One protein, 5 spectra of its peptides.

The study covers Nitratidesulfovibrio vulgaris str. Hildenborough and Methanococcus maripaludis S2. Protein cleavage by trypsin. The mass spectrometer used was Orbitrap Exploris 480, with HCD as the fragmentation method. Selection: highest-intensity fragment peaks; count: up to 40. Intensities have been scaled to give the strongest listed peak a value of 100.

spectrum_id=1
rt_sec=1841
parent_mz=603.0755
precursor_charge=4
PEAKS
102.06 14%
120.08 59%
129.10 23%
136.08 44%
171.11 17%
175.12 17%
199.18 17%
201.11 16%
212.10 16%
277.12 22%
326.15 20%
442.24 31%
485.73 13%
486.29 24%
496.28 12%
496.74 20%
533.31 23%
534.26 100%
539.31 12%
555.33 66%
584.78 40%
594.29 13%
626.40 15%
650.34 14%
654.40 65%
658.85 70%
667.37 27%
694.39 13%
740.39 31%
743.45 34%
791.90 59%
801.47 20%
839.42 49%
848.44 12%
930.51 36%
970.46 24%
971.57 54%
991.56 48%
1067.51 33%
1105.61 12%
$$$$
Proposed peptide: RGDIIVFEYPNNPSIDYIKR
Confidence in the match: 99%
Identified fragments:
102.06 → imm. E
120.08 → imm. F
136.08 → imm. Y
175.12 → y1
212.10 → int. PN
277.12 → int. FE
326.15 → int. PNN
442.24 → b4
496.28 → y8²⁺
555.33 → b5
626.40 → a6
650.34 → y11-NH3²⁺
654.40 → b6
658.85 → y11²⁺
694.39 → y5
740.39 → y12²⁺
801.47 → b7
930.51 → b8
991.56 → y8
1105.61 → y9

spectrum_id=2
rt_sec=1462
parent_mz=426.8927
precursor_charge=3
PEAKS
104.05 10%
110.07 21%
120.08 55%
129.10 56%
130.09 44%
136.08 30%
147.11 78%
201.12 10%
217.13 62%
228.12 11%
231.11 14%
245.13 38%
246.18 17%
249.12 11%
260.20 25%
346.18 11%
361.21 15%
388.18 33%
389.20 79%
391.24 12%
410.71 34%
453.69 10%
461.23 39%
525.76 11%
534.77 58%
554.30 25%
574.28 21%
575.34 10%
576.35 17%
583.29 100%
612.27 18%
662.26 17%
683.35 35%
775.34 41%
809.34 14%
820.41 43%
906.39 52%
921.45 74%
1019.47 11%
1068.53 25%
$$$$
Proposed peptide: IPFTHEYMIK
Confidence in the match: 99%
Identified fragments:
104.05 → imm. M
110.07 → imm. H
120.08 → imm. F
129.10 → y1-H2O
130.09 → y1-NH3
136.08 → imm. Y
147.11 → y1
217.13 → int. PF-CO
231.11 → int. FT-H2O
245.13 → int. PF
249.12 → int. FT
260.20 → y2
346.18 → int. PFT
389.20 → y9³⁺
391.24 → y3
410.71 → y6²⁺
461.23 → y7²⁺
525.76 → y8-H2O²⁺
534.77 → y8²⁺
554.30 → y4
574.28 → y9-H2O²⁺
583.29 → y9²⁺
683.35 → y5
775.34 → int. PFTHEY
820.41 → y6
921.45 → y7
1019.47 → b8
1068.53 → y8

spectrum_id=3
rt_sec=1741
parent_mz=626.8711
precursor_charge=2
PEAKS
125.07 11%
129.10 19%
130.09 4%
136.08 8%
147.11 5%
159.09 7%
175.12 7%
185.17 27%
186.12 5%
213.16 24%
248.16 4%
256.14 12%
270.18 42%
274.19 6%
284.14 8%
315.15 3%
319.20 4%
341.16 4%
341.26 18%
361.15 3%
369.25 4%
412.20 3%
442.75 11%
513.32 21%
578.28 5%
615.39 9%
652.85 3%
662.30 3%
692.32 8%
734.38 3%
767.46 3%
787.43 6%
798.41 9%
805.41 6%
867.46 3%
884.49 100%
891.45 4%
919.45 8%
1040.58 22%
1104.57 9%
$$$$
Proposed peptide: IVGVPGDVIEVR
Confidence in the match: 99%
Identified fragments:
175.12 → y1
185.17 → a2
213.16 → b2
270.18 → b3
274.19 → y2
341.26 → a4
369.25 → b4
442.75 → y8²⁺
615.39 → y5
787.43 → y7
867.46 → y8-NH3
884.49 → y8
1040.58 → y10

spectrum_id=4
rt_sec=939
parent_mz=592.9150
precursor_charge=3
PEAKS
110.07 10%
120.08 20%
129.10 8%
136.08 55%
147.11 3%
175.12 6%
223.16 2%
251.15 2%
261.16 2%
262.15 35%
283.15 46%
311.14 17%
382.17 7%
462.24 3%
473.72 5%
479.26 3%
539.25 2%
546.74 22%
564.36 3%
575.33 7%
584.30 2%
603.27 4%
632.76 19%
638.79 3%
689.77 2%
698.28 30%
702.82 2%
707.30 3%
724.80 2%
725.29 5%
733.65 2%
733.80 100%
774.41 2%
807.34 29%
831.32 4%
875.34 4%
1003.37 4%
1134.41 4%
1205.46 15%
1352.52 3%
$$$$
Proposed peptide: YFAMGDNRDDSQDSR
Confidence in the match: 99%
Identified fragments:
120.08 → imm. F
136.08 → imm. Y
175.12 → y1
262.15 → y2
283.15 → a2
311.14 → b2
546.74 → y9²⁺
632.76 → y11²⁺
689.77 → y12-NH3²⁺
698.28 → y12²⁺
707.30 → y6
724.80 → y13-H2O²⁺
725.29 → y13-NH3²⁺
733.80 → y13²⁺
807.34 → y14²⁺

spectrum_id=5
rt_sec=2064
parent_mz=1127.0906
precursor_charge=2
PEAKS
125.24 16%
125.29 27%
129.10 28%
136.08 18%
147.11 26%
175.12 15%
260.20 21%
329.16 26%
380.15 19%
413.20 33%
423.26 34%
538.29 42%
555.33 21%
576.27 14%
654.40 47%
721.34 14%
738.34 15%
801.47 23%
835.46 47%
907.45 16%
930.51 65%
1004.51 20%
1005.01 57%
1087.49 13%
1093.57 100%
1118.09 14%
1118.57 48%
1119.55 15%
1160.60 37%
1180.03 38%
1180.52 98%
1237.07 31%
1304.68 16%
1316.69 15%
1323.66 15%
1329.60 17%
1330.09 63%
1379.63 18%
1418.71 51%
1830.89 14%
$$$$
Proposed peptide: RGDIIVFEYPNNPSIDYIK
Confidence in the match: 99%
Identified fragments:
129.10 → y1-H2O
136.08 → imm. Y
147.11 → y1
260.20 → y2
329.16 → b3
413.20 → int. PSID
423.26 → y3
538.29 → y4
555.33 → b5
576.27 → int. PSIDY
654.40 → b6
801.47 → b7
835.46 → y7
907.45 → b16-NH3²⁺
930.51 → b8
1093.57 → b9
1118.09 → precursor-H2O²⁺
1118.57 → precursor-NH3²⁺
1160.60 → y10
1304.68 → b11
1323.66 → y11
1418.71 → b12

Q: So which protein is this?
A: Signal peptidase I (lepB, Q72E75, Nitratidesulfovibrio vulgaris).

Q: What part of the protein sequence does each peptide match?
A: IPFTHEYMIK (60-69), RGDIIVFEYPNNPSIDYIK (75-93), RGDIIVFEYPNNPSIDYIKR (75-94), IVGVPGDVIEVR (95-106), YFAMGDNRDDSQDSR (148-162).

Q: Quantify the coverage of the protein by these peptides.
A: 57 of the 199 residues, or 29%.